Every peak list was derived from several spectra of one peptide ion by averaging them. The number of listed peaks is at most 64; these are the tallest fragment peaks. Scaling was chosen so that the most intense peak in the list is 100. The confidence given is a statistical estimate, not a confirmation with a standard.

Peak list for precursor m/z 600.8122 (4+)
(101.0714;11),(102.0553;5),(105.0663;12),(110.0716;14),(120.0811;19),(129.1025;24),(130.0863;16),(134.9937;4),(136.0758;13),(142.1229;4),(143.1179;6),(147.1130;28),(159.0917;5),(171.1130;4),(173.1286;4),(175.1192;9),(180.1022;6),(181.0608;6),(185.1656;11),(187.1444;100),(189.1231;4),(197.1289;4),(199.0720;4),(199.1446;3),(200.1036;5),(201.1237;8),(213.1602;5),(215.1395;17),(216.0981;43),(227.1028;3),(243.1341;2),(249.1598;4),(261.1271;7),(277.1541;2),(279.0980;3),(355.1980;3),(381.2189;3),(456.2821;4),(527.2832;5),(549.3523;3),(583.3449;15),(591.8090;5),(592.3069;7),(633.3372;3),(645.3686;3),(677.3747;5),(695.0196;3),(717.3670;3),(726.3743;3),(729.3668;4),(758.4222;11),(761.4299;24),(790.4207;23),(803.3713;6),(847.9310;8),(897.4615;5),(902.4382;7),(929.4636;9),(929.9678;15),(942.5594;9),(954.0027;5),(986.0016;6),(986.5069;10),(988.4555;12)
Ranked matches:
1. TISQLYDPEKGM(ox)FLPDRFVK 99%
Molecular formula: C110H170N26O32S
Matched intensity: 70%
Cleavages seen: 10 of 19
From protein: Methionine--tRNA ligase (metG, P00959)
Position in protein: 124-143
Species: Escherichia coli
Residues the ladder does not order: T1-I2, S3-Q4, P8-E9, K10-L14, P15-D16, F18-V19
Peak identities: y1+ 147.11, y3++ 197.13, y4+ 549.35, y6+ 761.43, y6++ 381.22, y11++ 677.37, y13++ 790.42, y13+++ 527.28, y14++ 847.93, y15++ 929.46, y16++ 986.00, y18+++ 729.37, b2+ 215.14, y1-H2O+ 129.10, y1-NH3+ 130.09, y11-CH4SO++ 645.37, y13-CH4SO++ 758.42, y15-CH4SO++ 897.46, y16-CH4SO++ 954.00, a2+ 187.14, int. IS-CO 173.13, int. IS 201.12, int. SQ 216.10, int. PE 227.10, int. LY-CO 249.16, int. LY 277.15, int. YD 279.10, int. PEK 355.20, Imm-Q 101.07, Imm-E 102.06, Imm-F 120.08, Imm-Y 136.08, y15++ M+1 929.97, y16++ M+1 986.51

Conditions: The sample comes from Escherichia coli. Fragmentation mode: HCD.